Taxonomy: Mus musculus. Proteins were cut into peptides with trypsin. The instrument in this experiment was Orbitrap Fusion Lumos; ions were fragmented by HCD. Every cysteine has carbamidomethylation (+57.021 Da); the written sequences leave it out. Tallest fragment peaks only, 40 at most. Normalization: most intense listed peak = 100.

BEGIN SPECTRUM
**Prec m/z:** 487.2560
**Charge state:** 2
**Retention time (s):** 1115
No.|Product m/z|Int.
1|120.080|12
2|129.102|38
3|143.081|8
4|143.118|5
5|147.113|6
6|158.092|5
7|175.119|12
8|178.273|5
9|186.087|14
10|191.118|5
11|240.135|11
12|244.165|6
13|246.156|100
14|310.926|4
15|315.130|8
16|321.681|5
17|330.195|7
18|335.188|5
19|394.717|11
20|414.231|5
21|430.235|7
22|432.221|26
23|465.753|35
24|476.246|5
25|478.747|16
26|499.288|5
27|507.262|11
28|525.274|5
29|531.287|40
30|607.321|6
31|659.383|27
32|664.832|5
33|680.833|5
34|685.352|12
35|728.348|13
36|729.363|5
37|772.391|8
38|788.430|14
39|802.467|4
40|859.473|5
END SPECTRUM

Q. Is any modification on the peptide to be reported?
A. Yes, carbamylation on the N-terminus.

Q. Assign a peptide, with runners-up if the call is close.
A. [Carbamyl]-AAEKVADAR (85%)

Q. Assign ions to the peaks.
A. 175.119 y1, 246.156 y2, 432.221 y4, 531.287 y5, 659.383 y6, 330.195 y6 2+, 788.430 y7, 394.717 y7 2+, 430.235 y8 2+, 186.087 b2, 315.130 b3, 321.681 y6-NH3 2+, 158.092 a2, 478.747 precursor-NH3 2+

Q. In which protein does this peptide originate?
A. V-type proton ATPase subunit G 2 (Atp6v1g2, Q9WTT4), residues 18 to 26.

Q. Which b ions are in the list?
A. b2 and b3.

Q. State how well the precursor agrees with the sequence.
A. Against the calculated m/z of 487.2567, the error is -1.4 ppm.

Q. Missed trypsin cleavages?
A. 1, after K4.